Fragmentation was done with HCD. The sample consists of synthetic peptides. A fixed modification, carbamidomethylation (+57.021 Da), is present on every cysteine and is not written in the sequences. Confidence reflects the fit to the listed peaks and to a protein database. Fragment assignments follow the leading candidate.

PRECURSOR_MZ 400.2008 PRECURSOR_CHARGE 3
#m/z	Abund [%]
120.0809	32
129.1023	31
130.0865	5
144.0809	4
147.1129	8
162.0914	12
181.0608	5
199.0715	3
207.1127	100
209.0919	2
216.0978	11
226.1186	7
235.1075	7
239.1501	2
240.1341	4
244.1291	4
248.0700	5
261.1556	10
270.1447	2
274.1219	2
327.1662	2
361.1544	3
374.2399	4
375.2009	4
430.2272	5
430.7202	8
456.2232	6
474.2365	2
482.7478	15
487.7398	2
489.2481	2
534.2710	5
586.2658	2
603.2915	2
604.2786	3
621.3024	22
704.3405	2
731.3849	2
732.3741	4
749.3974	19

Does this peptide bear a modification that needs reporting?
The answer is no.

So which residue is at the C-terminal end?
K (lysine).

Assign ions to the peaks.
y1 at 147.1129 | y2 at 261.1556 | y3 at 374.2399 | y4 at 534.2710 | y5 at 621.3024 | y6 at 749.3974 | y6(2+) at 375.2009 | y8(2+) at 482.7478 | b2 at 235.1075 | y1-H2O at 129.1023 | y1-NH3 at 130.0865 | y2-NH3 at 244.1291 | y5-H2O at 603.2915 | y5-NH3 at 604.2786 | y6-H2O at 731.3849 | y6-NH3 at 732.3741 | y7-H2O(2+) at 430.2272 | y7-NH3(2+) at 430.7202 | y8-NH3(2+) at 474.2365 | a2 at 207.1127 | internal-SQ at 216.0978 | internal-SC at 248.0700 | internal-CL at 274.1219 | internal-SCL at 361.1544 | internal-KSCL at 489.2481 | immonium F at 120.0809

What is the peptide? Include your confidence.
SFSQKSCLNK
Reliability: 99%

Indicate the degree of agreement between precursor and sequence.
The mass error is -0.5 ppm, as the calculated m/z is 400.2010.

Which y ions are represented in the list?
y1, y2, y3, y4, y5, y6 and y8.